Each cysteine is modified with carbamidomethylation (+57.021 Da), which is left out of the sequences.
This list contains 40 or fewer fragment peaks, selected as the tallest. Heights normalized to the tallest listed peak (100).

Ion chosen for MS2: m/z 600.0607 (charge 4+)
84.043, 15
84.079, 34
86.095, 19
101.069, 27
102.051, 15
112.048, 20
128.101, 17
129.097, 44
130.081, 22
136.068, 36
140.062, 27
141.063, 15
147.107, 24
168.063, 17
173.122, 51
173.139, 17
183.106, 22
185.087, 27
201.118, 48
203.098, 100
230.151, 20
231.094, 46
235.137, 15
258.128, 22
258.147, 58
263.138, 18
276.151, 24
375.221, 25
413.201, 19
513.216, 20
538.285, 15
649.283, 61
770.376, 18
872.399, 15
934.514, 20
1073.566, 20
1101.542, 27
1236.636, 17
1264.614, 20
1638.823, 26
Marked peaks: [(84.043, "imm(E-18)"), (84.079, "imm(K-17)"), (101.069, "imm(Q)"), (203.098, "a2"), (231.094, "b2"), (258.147, "y2-18"), (276.151, "y2"), (375.221, "y3"), (413.201, "b4-18"), (538.285, "y4"), (770.376, "y13^2"), (1638.823, "y14")]
Top candidate: TEVTVTKVEDRDTVGTQYVEK (90%)
Modifications: none; Formula: C102H169N27O39; Explained intensity: 37%; Bonds covered: 6 of 20; Source protein: Uncharacterized protein YxkC (yxkC, P94356); Species: Bacillus subtilis; Observed mass: 2396.214 Da; Stretches of unproven order: T1-E2, V3-K7, E9-Q17, E20-K21

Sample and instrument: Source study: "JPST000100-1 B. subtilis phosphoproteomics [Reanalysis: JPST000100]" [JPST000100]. organism=Bacillus subtilis. Recorded for this sample: extract: phosphopeptide enrichment. The digesting enzyme was trypsin. The peptides were measured on TripleTOF 5600.